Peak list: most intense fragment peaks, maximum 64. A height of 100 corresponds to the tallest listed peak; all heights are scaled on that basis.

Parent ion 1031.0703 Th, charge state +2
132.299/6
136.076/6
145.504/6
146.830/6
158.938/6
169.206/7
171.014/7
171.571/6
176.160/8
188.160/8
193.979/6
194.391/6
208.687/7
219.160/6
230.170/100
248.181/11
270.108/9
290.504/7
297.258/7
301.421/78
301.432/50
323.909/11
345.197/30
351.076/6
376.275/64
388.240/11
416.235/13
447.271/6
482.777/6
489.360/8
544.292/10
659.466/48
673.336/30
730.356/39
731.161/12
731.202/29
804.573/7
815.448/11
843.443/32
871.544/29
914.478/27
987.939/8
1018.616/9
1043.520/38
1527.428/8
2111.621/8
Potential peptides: {"[TMT6plex]-DAQEGLAEFPDGLIK[TMT6plex]": "very high, 99%"}
Formula: C87[13C]8H151N19[15N]2O29
Precursor mass error: +3.1 ppm
Intensity explained: 59%
Bonds covered: 12 of 14
Neutral mass: 2060.126 Da
Stretches of unproven order: P10-D11, G12-L13
What each peak is: y1 376.275, y2 489.360, y4 659.466, y6 871.544, y7 1018.616, b1 345.197, b2 416.235, b3 544.292, b4 673.336, b5 730.356, b6 843.443, b7 914.478, b8 1043.520, a2 388.240, a6 815.448, int PDG 270.108, cleaved tag 230.170

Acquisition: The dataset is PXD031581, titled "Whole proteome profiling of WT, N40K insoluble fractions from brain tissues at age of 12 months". The sample was sourced from Mus musculus. Sample conditions: run type: fraction series; material: hippocampus; time: 12 months of age; extract: RIPA-insoluble fraction (8 M urea, 2% SDS); tmt mix: wild type and N40K transgenic; fraction: 35. Digest: trypsin. The measurements used Q Exactive HF as the mass spectrometer and HCD for fragmentation.